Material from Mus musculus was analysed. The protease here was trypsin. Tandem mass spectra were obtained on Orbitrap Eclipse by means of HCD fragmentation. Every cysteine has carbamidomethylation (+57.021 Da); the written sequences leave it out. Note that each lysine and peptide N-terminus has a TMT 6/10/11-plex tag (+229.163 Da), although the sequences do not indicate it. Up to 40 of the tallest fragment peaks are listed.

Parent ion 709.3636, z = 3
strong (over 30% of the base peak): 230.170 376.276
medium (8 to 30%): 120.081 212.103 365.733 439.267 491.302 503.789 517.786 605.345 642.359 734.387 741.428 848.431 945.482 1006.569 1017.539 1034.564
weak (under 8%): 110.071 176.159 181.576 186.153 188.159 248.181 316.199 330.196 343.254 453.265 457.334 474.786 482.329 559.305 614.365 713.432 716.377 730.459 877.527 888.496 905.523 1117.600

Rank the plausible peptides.
LRCVFEM[Oxidation]PNENDK
How sure: 99%
Competing matches: none

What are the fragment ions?
230.170 tag ion, 376.276 y1, 517.786 b6 2+, 1034.564 b6, 1006.569 a6, 741.428 b4-NH3, 605.345 y3, 120.081 imm. F, 642.359 b3-NH3, 491.302 y2, 212.103 int(PN), 1017.539 b6-NH3, 734.387 y4, 945.482 y6, 848.431 y5, 330.196 b3 2+, 877.527 a5, 453.265 b5 2+, 343.254 b1, 482.329 b2-NH3, 1117.600 b7-CH4SO, 888.496 b5-NH3, 905.523 b5, 716.377 y4-H2O

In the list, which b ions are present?
b1, b3, b5 and b6.

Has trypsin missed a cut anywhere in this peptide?
Missed cleavages: 1; C-terminal to R2.

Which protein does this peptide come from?
Vesicle-associated membrane protein-associated protein A (Vapa, Q9WV55), residues 126 to 138.